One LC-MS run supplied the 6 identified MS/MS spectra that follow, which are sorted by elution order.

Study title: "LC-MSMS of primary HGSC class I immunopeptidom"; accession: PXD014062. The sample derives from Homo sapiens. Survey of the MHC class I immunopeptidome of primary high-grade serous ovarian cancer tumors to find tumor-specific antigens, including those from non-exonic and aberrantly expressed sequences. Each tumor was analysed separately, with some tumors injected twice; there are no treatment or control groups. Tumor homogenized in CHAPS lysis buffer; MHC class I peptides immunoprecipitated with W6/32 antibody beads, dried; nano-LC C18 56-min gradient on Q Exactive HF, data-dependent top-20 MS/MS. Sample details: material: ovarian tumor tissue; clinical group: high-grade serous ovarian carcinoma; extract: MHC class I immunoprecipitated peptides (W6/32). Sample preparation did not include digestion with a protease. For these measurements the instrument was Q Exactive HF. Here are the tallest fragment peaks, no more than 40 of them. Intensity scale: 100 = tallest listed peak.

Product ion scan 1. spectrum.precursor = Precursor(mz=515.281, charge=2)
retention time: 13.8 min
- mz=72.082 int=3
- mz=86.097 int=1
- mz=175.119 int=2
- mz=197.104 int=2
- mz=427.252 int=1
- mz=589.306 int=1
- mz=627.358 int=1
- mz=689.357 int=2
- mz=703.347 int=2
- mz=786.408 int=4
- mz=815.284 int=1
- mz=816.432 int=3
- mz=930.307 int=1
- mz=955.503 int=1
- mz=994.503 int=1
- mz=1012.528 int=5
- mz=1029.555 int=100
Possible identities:
  GRLNSVNNR (probable)
Explained intensity: 88%
Organism: Homo sapiens
Observed mass: 1028.547 Da
Fragment assignments:
175.119 y1+
589.306 y5+
703.347 y6+
816.432 y7+
627.358 b6+
955.503 y8-NH3+
197.104 b2-NH3+
1029.555 parent+
72.082 immonium V
86.097 immonium L/I

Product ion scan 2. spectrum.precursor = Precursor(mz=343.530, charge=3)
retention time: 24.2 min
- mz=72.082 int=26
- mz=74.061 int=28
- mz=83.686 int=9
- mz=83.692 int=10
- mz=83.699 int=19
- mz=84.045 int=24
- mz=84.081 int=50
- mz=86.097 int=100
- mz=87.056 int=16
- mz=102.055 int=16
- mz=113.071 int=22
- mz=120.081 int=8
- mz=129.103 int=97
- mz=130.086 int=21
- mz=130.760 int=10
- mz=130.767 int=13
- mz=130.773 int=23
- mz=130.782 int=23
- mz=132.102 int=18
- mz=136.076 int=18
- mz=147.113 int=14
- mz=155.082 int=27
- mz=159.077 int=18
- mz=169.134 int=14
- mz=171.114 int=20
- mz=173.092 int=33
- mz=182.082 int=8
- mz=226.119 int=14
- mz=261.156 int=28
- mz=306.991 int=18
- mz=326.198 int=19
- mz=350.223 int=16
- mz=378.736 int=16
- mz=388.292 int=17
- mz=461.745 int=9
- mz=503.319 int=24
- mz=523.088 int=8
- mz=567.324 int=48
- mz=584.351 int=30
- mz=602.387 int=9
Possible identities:
  GTNGPVDLKK (confident)
Explained intensity: 48%
Organism: Homo sapiens
Observed mass: 1027.568 Da
Fragment assignments:
147.113 y1+
74.061 y1++
388.292 y3+
503.319 y4+
602.387 y5+
350.223 y6++
378.736 y7++
159.077 b2+
129.103 y1-H2O+
130.086 y1-NH3+
72.082 immonium V
84.081 immonium K-NH3
86.097 immonium L/I
87.056 immonium N

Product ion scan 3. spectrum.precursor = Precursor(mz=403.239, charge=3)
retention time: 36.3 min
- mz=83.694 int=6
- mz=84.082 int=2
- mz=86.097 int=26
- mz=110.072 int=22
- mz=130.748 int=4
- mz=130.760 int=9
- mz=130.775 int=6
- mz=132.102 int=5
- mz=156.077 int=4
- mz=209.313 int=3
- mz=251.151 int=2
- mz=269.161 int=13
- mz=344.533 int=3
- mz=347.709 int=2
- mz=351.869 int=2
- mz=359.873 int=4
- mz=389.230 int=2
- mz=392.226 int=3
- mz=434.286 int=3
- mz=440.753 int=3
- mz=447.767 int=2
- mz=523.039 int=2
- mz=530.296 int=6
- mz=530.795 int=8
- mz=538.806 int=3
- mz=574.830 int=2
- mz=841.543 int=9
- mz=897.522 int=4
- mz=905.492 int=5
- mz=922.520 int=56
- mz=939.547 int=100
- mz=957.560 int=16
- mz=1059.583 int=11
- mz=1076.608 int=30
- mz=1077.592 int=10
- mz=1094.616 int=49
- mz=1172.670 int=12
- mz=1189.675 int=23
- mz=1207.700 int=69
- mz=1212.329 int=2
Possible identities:
  RRLERLDHL (probable)
Explained intensity: 64%
Observed mass: 1206.695 Da
Fragment assignments:
132.102 y1+
269.161 y2+
939.547 b7+
1076.608 b8+
538.806 b8++
251.151 y2-H2O+
347.709 b5-NH3++
922.520 b7-NH3+
1059.583 b8-NH3+
530.296 b8-NH3++
1207.700 parent+
86.097 immonium L/I
110.072 immonium H

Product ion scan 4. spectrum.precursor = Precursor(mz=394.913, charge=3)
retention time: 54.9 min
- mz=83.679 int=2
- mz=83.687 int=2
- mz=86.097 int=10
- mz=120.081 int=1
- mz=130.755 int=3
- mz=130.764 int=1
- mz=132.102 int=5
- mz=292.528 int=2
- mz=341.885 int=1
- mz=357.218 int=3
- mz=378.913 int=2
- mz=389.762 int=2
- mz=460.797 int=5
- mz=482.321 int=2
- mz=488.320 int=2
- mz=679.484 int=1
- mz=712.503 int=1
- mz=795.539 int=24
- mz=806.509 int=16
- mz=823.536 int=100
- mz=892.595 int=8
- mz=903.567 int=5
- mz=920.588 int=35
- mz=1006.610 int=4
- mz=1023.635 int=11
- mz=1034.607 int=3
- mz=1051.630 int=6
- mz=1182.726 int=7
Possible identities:
  RRRILQPML (probable)
Explained intensity: 89%
Observed mass: 1181.717 Da
Fragment assignments:
132.102 y1+
823.536 b6+
920.588 b7+
460.797 b7++
1051.630 b8+
806.509 b6-NH3+
903.567 b7-NH3+
1034.607 b8-NH3+
795.539 a6+
892.595 a7+
1023.635 a8+
1182.726 parent+
86.097 immonium L/I

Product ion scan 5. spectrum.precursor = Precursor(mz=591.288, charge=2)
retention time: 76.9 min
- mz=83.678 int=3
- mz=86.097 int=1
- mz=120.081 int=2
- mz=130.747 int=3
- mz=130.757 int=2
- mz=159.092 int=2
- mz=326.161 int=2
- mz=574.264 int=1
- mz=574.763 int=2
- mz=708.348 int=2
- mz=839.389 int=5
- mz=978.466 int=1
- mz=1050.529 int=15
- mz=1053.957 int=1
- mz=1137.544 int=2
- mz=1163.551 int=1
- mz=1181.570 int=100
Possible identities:
  WRMGPRFTM (probable)
Explained intensity: 78%
Organism: Homo sapiens
Observed mass: 1180.561 Da
Fragment assignments:
708.348 y6+
839.389 y7+
978.466 y8-NH3+
326.161 b2-NH3+
1181.570 parent+
120.081 immonium F
159.092 immonium W

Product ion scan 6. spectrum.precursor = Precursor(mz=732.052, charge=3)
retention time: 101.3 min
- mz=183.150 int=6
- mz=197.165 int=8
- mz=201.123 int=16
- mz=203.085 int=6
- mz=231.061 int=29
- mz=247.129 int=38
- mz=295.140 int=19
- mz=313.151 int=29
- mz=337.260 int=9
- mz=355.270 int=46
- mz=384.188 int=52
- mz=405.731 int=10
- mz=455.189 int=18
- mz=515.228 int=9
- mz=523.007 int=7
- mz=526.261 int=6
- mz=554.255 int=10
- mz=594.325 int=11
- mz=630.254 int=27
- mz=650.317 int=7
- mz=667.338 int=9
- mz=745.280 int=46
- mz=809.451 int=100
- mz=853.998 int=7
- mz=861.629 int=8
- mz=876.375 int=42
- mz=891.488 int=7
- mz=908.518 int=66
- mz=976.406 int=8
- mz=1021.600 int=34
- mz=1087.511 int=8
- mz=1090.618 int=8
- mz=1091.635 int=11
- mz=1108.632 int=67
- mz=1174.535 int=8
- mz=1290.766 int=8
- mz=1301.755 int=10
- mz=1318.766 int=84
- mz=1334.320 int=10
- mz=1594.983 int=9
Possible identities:
  KLLPENNVLSPLPSQAMDDL (probable)
Explained intensity: 82%
Organism: Homo sapiens
Observed mass: 2193.134 Da
Fragment assignments:
247.129 y2+
876.375 y8+
355.270 b3+
809.451 b7+
908.518 b8+
1021.600 b9+
1108.632 b10+
1318.766 b12+
337.260 b3-H2O+
891.488 b8-NH3+
1090.618 b10-H2O+
1301.755 b12-NH3+
201.123 int. LS
203.085 int. AM
231.061 int. DD
295.140 int. PSQ-H2O
313.151 int. PSQ
384.188 int. PSQA
455.189 int. PENN
515.228 int. PSQAM
554.255 int. PENNV
594.325 int. PLPSQA
630.254 int. PSQAMD
667.338 int. PENNVL